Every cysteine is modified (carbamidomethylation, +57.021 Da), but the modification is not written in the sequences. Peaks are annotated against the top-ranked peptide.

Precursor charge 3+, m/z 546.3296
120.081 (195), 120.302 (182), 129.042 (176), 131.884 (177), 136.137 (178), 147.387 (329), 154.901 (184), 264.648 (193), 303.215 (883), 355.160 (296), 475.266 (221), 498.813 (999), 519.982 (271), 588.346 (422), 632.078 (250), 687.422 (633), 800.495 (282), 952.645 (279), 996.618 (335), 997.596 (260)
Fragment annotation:
m/z 303.215: y(2)
m/z 475.266: y(4)
m/z 588.346: y(5)
m/z 687.422: y(6)
m/z 800.495: y(7)
m/z 996.618: y(9)
m/z 498.813: y(9)²⁺
Interpretation: QQLTGIPVLVLGN(deam)KR
Confidence: strong, 90%
Mods: deamidation on N13 | Formula: C73H129N21O21 | Precursor mass error: -0.1 ppm | Bonds covered: 6 of 14

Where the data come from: Species in the dataset: Spodoptera frugiperda and Trichoplusia ni. Sample details: strain: High Five; material: cells; extract: tryptic peptides, high pH reversed-phase prefractionated; method: MaxQuant Andromeda peak list, HCD FTMS. Proteolysis was carried out with trypsin. Peaks come from MaxQuant's processed lists, in which most multiply charged fragments are given as 1+.